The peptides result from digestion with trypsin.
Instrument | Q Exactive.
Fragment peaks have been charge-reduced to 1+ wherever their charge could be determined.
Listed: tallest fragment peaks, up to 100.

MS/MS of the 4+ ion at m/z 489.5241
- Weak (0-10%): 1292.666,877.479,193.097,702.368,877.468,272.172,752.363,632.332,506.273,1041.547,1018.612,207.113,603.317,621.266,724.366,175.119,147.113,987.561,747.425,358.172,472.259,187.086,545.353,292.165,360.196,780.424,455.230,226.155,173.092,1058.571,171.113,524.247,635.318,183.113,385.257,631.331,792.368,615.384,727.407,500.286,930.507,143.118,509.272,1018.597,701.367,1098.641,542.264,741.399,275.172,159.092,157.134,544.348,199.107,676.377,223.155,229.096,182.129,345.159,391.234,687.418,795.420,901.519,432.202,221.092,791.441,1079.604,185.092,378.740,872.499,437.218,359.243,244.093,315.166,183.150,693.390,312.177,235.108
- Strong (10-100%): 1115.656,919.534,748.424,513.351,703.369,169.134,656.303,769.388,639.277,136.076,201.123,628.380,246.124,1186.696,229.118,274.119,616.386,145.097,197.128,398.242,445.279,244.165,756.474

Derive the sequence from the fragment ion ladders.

The precursor is at m/z 489.5241, its charge is 4+, and its neutral mass is 1954.067 Da.

The y series goes from the C-terminus, and its starting value is water plus a proton (19.018):
y1 147.113: +128.095 = K
y2 244.165: +97.052 = P
y4 513.351: +269.186 = a gap consistent with L/I + R
y5 628.380: +115.029 = D
y6 756.474: +128.094 = K
y7 919.534: +163.060 = Y
y8 1018.597: +99.063 = V
y9 1115.656: +97.059 = P
y10 1186.696: +71.040 = A
Subtract the last y ion from the whole peptide (MH+): 768.38 = a gap, left open

Starting from a proton (1.007), the b series reads from the N-terminus:
b2 292.165: +291.158 = a gap consistent with K + Y
b3 455.230: +163.065 = Y
b4 542.264: +87.034 = S
b5 656.303: +114.039 = N
b6 769.388: +113.085 = L/I

Result: [291.158]YSNLAPVYKD[269.186]PK, incomplete where a mass is shown. Each L may be isoleucine.

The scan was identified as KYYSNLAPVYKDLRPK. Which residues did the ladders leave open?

291.158 Da is KY, whose residues add up to 291.158.
269.186 Da is LR, whose residues add up to 269.185.
The whole peptide comes to 1954.068 Da, against 1954.067 measured.

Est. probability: 0.99
Assignments: imm(Y) 136.076, y1 147.113, internal PV-CO 169.134, internal PV 197.128, internal DL-CO 201.123, y2-H2O 226.155, internal DL 229.118, y2 244.165, b2 292.165, internal SNL 315.166, y6^2+ 378.740, internal VYK 391.234, b3-H2O 437.218, b3 455.230, y4 513.351, b4-H2O 524.247, b4 542.264, internal PVYKD 603.317, y5 628.380, b5-NH3 639.277, b5 656.303, b6-NH3 752.363, y6 756.474, b6 769.388, y7-H2O 901.519, y7 919.534, y8 1018.597, y9-NH3 1098.641, y9 1115.656, y10 1186.696